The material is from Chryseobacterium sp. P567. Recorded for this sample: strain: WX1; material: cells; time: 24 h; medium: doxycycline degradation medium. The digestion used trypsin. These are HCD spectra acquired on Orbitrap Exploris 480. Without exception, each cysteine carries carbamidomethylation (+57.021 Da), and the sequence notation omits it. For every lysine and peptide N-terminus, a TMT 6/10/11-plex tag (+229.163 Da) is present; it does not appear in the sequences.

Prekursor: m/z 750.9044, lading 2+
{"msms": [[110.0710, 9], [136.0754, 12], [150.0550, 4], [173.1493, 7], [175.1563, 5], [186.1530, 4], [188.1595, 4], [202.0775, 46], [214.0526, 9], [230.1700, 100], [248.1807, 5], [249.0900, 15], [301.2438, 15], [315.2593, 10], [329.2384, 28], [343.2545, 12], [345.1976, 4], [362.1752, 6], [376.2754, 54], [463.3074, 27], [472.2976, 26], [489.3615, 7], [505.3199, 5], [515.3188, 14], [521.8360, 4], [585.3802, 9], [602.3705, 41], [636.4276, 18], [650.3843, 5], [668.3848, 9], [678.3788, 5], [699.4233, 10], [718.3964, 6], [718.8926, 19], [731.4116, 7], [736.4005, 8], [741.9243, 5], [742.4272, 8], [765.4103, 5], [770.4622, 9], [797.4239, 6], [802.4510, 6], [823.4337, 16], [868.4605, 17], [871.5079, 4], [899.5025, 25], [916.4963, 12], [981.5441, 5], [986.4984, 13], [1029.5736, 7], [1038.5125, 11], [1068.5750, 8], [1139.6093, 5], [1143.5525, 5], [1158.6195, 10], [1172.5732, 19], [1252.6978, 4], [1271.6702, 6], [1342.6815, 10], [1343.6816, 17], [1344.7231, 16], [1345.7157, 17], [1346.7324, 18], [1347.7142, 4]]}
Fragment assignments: {"y1 +K": 376.2754, "y2 +S": 463.3074, "y5 +GTD": 736.4005, "y6 +S": 823.4337, "y7 +Y": 986.4984, "y8 +W": 1172.5732, "b1 +V": 329.2384, "b2 +W": 515.3188, "b3 +Y": 678.3788, "b4 +S": 765.4103, "b7 +GTD": 1038.5125, "y5-H2O": 718.3964, "a1": 301.2438, "a3": 650.3843, "imm. Y": 136.0754, "cleaved tag": 230.1700}
Peptide: VWYSGTDSK
Estimated probability: 0.90
Molecular formula: C63[13C]8H107N13[15N]2O20 | Calculated monoisotopic mass: 1499.8026 Da | Error: -5.6 ppm | Measured neutral mass: 1499.794 Da